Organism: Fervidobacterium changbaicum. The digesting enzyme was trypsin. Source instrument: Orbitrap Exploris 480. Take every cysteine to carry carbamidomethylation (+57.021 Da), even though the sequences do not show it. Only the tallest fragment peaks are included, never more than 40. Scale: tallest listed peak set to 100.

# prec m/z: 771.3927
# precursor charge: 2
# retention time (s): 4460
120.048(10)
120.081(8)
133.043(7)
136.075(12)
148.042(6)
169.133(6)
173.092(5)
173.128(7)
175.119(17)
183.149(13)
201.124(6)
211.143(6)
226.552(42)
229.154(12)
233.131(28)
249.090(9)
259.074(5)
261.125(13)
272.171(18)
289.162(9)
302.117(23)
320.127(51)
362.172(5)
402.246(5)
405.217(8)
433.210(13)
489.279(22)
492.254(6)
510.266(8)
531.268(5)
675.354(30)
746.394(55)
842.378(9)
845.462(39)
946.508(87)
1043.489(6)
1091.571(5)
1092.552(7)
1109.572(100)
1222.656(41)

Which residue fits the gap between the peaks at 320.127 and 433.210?
The residue matching the gap of 113.083 is leucine or isoleucine (L/I), residue mass 113.084.

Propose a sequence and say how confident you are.
  ATM[Oxidation]IYTVAWSINR - confident, 99%

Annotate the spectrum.
m/z 136.08: imm. Y
m/z 173.09: b2
m/z 173.13: int. TV-CO
m/z 175.12: y1
m/z 201.12: int. TV
m/z 233.13: int. M[Oxidation]I-CO
m/z 249.09: int. TM[Oxidation]
m/z 261.13: int. M[Oxidation]I
m/z 289.16: y2
m/z 302.12: b3-H2O
m/z 320.13: b3
m/z 362.17: int. TM[Oxidation]I
m/z 402.25: y3
m/z 405.22: a4
m/z 433.21: b4
m/z 489.28: y4
m/z 675.35: y5
m/z 746.39: y6
m/z 845.46: y7
m/z 946.51: y8
m/z 1091.57: y9-H2O
m/z 1092.55: y9-NH3
m/z 1109.57: y9
m/z 1222.66: y10

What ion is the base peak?
The signal at m/z 1109.572 is annotated y9: the last 9 residues (YTVAWSINR), charge 1+.

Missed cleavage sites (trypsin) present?
Count: 0.

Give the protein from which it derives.
ABC transporter substrate-binding protein (CBS1_05495, A0ABX5QRX1), residues 289 to 301.